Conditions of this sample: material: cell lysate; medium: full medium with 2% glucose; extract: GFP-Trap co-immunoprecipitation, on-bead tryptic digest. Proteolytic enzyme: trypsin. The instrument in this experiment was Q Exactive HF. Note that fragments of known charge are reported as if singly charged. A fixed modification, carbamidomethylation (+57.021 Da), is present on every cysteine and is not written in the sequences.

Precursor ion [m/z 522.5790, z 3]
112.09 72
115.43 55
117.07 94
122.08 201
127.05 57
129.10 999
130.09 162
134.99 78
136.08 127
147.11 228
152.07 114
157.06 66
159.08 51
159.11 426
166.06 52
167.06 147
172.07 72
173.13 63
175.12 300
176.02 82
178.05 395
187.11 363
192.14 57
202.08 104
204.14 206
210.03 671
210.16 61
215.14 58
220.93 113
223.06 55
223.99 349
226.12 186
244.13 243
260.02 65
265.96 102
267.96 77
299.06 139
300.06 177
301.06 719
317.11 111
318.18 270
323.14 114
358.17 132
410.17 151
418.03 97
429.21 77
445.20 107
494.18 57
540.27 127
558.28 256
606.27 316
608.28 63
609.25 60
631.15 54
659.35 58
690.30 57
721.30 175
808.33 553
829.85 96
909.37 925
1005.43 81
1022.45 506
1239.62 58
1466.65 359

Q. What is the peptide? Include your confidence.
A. VSNDKITSDCQNGK - firm, 99%

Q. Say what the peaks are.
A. 129.10 y1-18, 130.09 y1-17, 147.11 y1, 159.11 a2, 187.11 b2, 204.14 y2, 317.11 SND internal, 318.18 y3, 358.17 NDK internal, 429.21 y4-17, 445.20 SNDK internal, 606.27 y5, 721.30 y6, 808.33 y7, 909.37 y8, 1005.43 y9-17, 1022.45 y9, 1466.65 y13

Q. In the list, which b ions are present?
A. b2.

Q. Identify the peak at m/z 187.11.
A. The m/z 187.11 peak is b2, meaning the first 2 residues (VS), charge 1+.